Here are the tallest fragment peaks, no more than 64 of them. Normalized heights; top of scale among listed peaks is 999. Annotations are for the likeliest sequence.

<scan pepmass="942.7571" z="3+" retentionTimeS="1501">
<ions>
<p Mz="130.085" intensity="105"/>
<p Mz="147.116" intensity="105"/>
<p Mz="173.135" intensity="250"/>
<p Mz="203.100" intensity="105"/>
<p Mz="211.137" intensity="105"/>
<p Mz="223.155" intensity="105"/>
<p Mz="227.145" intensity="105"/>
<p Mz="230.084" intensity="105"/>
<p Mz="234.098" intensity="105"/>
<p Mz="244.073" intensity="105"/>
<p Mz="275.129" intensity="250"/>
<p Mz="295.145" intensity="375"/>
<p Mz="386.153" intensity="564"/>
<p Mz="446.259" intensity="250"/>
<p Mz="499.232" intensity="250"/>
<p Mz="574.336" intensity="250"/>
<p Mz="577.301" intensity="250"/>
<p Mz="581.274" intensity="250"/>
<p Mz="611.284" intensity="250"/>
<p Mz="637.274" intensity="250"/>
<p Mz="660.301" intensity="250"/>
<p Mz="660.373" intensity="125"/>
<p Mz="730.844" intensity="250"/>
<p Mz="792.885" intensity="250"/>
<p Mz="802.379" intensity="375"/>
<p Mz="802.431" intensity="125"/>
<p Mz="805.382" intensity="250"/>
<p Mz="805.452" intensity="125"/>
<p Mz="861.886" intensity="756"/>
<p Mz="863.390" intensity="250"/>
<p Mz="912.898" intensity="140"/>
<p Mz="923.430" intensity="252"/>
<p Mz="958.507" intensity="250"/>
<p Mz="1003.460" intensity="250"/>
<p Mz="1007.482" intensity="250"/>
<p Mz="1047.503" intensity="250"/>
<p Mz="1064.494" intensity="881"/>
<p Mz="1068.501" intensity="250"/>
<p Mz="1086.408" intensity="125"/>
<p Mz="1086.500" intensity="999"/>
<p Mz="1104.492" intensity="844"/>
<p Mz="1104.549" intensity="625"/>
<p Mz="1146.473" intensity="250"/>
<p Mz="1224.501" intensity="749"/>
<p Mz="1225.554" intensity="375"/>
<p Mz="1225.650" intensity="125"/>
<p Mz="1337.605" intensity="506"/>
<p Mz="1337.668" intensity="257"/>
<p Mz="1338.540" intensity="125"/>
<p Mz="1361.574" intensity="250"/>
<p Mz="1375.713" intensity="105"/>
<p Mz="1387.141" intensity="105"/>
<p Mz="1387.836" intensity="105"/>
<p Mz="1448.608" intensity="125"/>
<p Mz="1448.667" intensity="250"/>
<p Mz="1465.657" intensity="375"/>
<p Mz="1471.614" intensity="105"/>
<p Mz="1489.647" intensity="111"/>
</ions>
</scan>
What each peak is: 446.259 [y4] | 577.301 [y5] | 1007.482 [y9] | 1064.494 [y10] | 1224.501 [y11] | 1337.605 [y12] | 1465.657 [y13] | 861.886 [y15(2+)] | 1003.460 [b8] | 1104.492 [b9] | 1361.574 [b11] | 1489.647 [b12] | 130.085 [y1-NH3] | 660.301 [y12-H2O(2+)] | 1448.667 [y13-NH3] | 1086.500 [b9-H2O] | 1471.614 [b12-H2O] | 203.100 [internal-TT] | 499.232 [internal-PC(cam)QL]
First choice: YHLQVC(cam)TTTPC(cam)QLC(cam)GSDEVMDAIK - fairly high
PTMs: carbamidomethylation on C6, carbamidomethylation on C11 and carbamidomethylation on C14
Chemical formula: C117H188N32O41S4
Error: +0.1 ppm
Backbone bonds with an ion: 9 of 23
Measured neutral mass: 2825.249 Da

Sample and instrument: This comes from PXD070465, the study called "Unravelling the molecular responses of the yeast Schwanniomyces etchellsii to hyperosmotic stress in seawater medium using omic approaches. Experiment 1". Conditions of this sample: organism: Schwanniomyces etchellsii; strain: CECT 11406; material: yeast cells. For digestion, trypsin was used. Instrument used: TripleTOF 6600+.